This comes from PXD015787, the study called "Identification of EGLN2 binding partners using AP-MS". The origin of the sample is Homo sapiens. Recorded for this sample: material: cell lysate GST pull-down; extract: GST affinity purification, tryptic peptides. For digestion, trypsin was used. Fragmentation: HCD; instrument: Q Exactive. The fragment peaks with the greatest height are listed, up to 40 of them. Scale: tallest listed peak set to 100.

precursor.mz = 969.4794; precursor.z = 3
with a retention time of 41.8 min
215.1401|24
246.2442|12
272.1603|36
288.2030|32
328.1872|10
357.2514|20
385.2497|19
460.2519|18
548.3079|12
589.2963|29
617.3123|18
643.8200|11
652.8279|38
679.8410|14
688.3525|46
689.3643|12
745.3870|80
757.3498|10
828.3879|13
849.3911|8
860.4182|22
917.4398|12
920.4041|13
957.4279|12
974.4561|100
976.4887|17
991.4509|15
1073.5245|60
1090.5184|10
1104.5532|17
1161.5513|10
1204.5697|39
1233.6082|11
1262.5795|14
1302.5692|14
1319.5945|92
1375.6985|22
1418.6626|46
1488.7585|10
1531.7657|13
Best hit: TLGLYGKDQQEAALVDMVNDGVED[Carbamidomethyl]LR
Estimated probability: 0.85
PTMs: carbamidomethylation on D24
Calculated monoisotopic mass: 2905.4128 Da
Precursor error: +1.2 ppm
Backbone bonds with an ion: 19 of 25
Protein: Glutathione S-transferase P (GSTP1, P09211)
Ion assignments: y8 = 974.4561, y11 = 1319.5945, y6 = 745.3870, y9 = 1073.5245, y5 = 688.3525, y12 = 1418.6626, y10 = 1204.5697, b12(2+) = 652.8279, b3 = 272.1603, y2 = 288.2030, y4 = 589.2963, b2 = 215.1401, b13 = 1375.6985, y7 = 860.4182, a4 = 357.2514, b4 = 385.2497, b11(2+) = 617.3123, y3 = 460.2519, b10 = 1104.5532, b13-NH3(2+) = 679.8410, y11-NH3 = 1302.5692, y13 = 1531.7657, b5 = 548.3079, y8-NH3 = 957.4279, b12-H2O(2+) = 643.8200, b11 = 1233.6082, int. LVD = 328.1872, b14 = 1488.7585